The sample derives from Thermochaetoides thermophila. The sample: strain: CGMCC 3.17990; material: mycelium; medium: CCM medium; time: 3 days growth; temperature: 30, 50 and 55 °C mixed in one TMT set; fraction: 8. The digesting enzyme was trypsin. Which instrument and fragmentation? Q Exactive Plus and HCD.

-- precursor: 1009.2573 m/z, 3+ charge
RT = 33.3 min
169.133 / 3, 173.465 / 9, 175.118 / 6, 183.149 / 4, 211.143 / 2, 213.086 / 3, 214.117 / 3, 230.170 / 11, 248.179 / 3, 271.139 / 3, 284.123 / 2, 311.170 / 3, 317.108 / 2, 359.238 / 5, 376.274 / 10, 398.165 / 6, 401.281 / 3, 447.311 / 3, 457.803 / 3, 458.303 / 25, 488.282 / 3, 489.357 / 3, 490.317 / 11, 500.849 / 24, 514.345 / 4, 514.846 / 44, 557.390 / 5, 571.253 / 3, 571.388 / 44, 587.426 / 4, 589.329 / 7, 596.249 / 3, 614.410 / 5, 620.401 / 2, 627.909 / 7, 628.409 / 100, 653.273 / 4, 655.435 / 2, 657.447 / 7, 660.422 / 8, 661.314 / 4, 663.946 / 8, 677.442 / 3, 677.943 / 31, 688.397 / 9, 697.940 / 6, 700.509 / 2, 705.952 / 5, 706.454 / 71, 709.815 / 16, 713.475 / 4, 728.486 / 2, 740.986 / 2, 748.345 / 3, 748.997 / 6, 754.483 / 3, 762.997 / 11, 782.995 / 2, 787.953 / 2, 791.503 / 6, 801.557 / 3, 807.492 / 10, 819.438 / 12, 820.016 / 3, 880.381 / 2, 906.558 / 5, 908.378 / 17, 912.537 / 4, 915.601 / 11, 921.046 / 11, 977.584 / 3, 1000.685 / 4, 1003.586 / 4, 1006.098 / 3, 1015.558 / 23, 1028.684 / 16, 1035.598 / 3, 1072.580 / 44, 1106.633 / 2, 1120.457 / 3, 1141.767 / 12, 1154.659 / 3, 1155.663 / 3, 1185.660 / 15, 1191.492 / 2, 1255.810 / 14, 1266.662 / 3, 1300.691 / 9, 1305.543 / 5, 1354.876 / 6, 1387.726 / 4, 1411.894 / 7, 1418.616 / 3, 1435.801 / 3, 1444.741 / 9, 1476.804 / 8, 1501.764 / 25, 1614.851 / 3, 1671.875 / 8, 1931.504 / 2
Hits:
  [TMT6plex]-K[TMT6plex]LTNIINVGIGGSDLGPVMVTEALR (0.90)
Theoretical neutral mass: 3024.7411 Da; Explained intensity: 70%; Cleavages seen: 22 of 24; Source protein: Glucose-6-phosphate isomerase (CTHT_0035120, G0S6P5); Location: 159-183; Residues whose order the peaks leave open: P17-V18, A23-L24
Assigned peaks: b7^2+ = 628.41, b9^2+ = 706.45, b5^2+ = 514.85, b6^2+ = 571.39, y10 = 1072.58, b8^2+ = 677.94, b4^2+ = 458.30, y15 = 1501.76, y9 = 1015.56, b5 = 1028.68, y11 = 1185.66, b7 = 1255.81, b6 = 1141.77, y7 = 819.44, b10^2+ = 763.00, b14^2+ = 921.05, b4 = 915.60, whole tag = 230.17, y14 = 1444.74, y12 = 1300.69, y6 = 688.40, y17 = 1671.88, y5 = 589.33, b9 = 1411.89, y1 = 175.12, b9-NH3^2+ = 697.94, b11^2+ = 791.50, b8 = 1354.88, y3 = 359.24, a5 = 1000.69, b1 = 587.43, y13 = 1387.73, b14-NH3^2+ = 912.54, b16^2+ = 1006.10, y16 = 1614.85, internal NV = 214.12, b3^2+ = 401.28, b15^2+ = 977.58, b10-NH3^2+ = 754.48, b12^2+ = 820.02, y4 = 488.28, b3 = 801.56, internal NVG = 271.14, b2 = 700.51, internal GGSD = 317.11, b11-NH3^2+ = 783.00